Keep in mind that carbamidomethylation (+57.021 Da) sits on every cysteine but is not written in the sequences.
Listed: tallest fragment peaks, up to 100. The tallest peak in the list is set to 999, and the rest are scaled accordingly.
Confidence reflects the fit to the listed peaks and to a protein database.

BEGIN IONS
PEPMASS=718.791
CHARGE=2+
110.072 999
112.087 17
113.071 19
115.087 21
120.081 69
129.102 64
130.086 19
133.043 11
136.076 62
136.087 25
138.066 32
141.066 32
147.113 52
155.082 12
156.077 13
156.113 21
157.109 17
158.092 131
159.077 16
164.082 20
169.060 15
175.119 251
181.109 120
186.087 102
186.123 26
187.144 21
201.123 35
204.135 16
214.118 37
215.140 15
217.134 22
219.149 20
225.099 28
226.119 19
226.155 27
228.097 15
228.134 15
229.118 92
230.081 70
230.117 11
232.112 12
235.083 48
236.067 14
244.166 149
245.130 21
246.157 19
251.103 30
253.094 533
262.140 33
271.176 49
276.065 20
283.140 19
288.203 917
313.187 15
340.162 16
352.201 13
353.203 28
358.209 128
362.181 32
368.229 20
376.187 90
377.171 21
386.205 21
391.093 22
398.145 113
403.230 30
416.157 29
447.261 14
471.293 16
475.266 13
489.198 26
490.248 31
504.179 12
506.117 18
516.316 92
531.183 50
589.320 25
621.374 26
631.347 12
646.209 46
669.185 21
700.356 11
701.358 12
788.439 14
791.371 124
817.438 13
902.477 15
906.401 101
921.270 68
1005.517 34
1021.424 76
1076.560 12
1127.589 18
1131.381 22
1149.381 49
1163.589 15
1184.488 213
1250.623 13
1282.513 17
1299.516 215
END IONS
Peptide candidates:
* HDYDDCDIDLR, probability 99%
Chemical formula: C58H85N17O24S
Calculated mass: 1435.5674 Da
Explained intensity: 69%
Backbone bonds with an ion: 10 of 10
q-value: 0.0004
Observed mass: 1435.567 Da
Peak annotations: immonium H at 110.072 | y2 at 288.203 | b2 at 253.094 | y1 at 175.119 | y10 at 1299.516 | y9 at 1184.488 | y1-NH3 at 158.092 | y6 at 791.371 | b3-H2O at 398.145 | y7 at 906.401 | y4 at 516.316 | internal-DI at 229.118 | y8 at 1021.424 | b7 at 921.270 | immonium Y at 136.076 | b4 at 531.183 | b9 at 1149.381 | y2-NH3 at 271.176 | b2-H2O at 235.083 | b5 at 646.209 | internal-DI-CO at 201.123 | y3 at 403.230 | b3 at 416.157 | a2 at 225.099 | internal-DDC at 391.093 | y3-NH3 at 386.205 | internal-DC at 276.065 | internal-DDCD at 506.117 | immonium R-NH3 at 112.087 | y1-H2O at 157.109 | internal-DCDI at 504.179 | y5 at 631.347 | immonium C(cam) at 133.043

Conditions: The study's record names Spodoptera frugiperda and Trichoplusia ni. Digestion of the proteins employed trypsin. The software merged each recognised isotope cluster into one peak at charge 1.